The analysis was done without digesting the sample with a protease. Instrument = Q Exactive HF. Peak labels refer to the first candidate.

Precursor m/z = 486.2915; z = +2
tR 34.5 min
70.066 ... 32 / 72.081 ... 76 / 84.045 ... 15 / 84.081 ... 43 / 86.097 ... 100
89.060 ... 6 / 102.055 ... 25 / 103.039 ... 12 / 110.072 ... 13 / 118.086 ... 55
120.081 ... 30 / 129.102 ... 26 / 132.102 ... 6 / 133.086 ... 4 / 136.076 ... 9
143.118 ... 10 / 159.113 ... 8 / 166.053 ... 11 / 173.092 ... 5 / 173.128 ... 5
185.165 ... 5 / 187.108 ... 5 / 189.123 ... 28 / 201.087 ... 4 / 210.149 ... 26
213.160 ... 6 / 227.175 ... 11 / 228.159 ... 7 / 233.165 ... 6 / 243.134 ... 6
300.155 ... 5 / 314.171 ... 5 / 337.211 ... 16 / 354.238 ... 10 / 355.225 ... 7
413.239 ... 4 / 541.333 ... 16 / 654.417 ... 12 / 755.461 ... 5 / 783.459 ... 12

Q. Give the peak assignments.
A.
imm(V)	72.081
imm(E-H2O)	84.045
imm(K-NH3)	84.081
imm(L/I)	86.097
imm(E)	102.055
y1	118.086
int(AE-CO)	173.092
int(VL-CO)	185.165
y2	189.123
int(AE)	201.087
int(VL)	213.160
int(LE)	243.134
y3-H2O	300.155
int(LAE)	314.171
y4-H2O	413.239
b5	541.333
b6	654.417
a7	755.461
b7	783.459

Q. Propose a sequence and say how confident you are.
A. KLAEVLEAV - confident

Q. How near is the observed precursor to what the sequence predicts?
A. Calc. m/z 486.2922, error -1.5 ppm.

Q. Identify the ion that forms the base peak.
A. That peak, m/z 86.097, is imm(L/I): the immonium ion of leucine or isoleucine.

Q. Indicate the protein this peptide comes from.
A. Ubiquitin conjugation factor E4 A (UBE4A, Q14139), residues 679 to 687.